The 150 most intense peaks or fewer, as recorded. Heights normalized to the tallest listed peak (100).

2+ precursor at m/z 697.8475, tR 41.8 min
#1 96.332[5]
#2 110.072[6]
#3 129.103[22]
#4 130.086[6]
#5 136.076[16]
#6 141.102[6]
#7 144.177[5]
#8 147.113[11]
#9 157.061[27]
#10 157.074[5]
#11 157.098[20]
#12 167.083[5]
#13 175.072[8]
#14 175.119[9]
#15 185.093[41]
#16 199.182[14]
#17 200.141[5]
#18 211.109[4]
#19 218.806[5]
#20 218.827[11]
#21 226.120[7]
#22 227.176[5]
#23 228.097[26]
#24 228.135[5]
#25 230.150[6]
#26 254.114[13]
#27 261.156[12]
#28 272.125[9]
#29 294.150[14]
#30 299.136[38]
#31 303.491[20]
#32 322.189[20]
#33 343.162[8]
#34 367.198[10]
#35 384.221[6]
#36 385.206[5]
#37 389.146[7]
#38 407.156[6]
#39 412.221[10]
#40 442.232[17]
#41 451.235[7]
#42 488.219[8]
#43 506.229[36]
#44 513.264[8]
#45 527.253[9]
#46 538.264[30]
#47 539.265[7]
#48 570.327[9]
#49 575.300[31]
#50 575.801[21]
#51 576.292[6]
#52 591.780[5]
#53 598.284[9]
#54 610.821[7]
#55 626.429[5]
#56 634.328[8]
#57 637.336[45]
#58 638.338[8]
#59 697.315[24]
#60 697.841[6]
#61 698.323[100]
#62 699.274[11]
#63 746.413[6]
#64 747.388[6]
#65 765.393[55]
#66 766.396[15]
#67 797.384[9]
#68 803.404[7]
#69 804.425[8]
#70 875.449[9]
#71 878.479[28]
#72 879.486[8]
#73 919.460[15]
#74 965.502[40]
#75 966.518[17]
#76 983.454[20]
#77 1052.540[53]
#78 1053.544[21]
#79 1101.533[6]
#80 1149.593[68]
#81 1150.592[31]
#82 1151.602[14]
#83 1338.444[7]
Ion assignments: 157.061 b2-H2O; 157.098 int. PS-CO; 167.083 int. PS-H2O; 175.072 b2; 175.119 y1; 185.093 int. PS; 200.141 int. QV-CO; 228.097 b3-H2O; 228.135 int. QV; 254.114 int. PSS-H2O; 272.125 int. PSS; 322.189 y2; 343.162 b4; 451.235 y3; 538.264 y4; 539.265 y4 isotope; 575.300 y10++; 575.801 y10++ isotope; 610.821 y11++; 637.336 y5; 638.338 y5 isotope; 747.388 y6-H2O; 765.393 y6; 766.396 y6 isotope; 878.479 y7; 879.486 y7 isotope; 965.502 y8; 1052.540 y9; 1053.544 y9 isotope; 1149.593 y10; 1150.592 y10 isotope; 1151.602 y10 2nd isotope
Suggested sequence: SSAPSSLQVSEFR, probability 99%
PTMs: none; Chemical formula: C59H95N17O22; Calculated monoisotopic mass: 1393.6838 Da; Cleavages seen: 11 of 12; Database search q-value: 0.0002; Source protein: Threonylcarbamoyl-AMP synthase (Tcs1, Q8SYJ9); Location: 173-185; Protein's organism: Drosophila melanogaster; Neutral mass: 1393.680 Da; Residues whose order the peaks leave open: none

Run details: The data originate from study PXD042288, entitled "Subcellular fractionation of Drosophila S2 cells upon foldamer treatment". Sample species: Drosophila melanogaster. Sample conditions: material: cultured cells; medium: Schneider's Drosophila medium; time: 48 h. Enzyme used for proteolysis: trypsin. Spectra from Q Exactive HF, fragmentation method HCD.